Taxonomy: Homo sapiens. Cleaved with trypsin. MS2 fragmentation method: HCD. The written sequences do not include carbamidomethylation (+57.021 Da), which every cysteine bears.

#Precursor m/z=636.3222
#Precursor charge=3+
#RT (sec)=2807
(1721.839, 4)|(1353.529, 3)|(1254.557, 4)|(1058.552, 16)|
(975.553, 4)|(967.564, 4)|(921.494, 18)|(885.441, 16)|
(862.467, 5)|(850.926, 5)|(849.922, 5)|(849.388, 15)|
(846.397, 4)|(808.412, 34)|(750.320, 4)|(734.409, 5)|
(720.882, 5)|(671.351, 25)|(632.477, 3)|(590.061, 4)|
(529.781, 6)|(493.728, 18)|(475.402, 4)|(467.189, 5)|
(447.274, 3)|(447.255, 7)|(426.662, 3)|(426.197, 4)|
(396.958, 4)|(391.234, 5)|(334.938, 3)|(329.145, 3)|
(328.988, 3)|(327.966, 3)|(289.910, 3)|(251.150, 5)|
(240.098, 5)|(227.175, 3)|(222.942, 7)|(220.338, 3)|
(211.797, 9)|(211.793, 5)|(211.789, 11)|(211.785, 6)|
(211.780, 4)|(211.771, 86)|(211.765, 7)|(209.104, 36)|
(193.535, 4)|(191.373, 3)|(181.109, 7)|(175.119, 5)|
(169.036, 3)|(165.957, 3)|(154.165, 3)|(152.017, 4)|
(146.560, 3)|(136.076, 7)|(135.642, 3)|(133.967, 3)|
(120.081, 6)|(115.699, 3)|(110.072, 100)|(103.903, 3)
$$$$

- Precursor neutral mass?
  1905.945 Da, i.e. (m/z − 1.00728) × 3.

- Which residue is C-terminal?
  Arginine, R.

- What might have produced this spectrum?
  #1 HAEEPWVHLHYYGLR 99%

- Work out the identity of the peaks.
  110.072 (imm. H); 136.076 (imm. Y); 175.119 (y1); 181.109 (a2); 209.104 (b2); 251.150 (int(HL)); 467.189 (b4); 493.728 (b8²⁺); 529.781 (y8²⁺); 671.351 (y5); 720.882 (y11²⁺); 750.320 (b6); 808.412 (y6); 849.388 (b7); 849.922 (y13²⁺); 885.441 (y14²⁺); 921.494 (y7); 1058.552 (y8)

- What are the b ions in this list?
  b2, b4, b6, b7 and b8.

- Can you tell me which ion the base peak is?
  That peak, m/z 110.072, is imm. H: the immonium ion of histidine.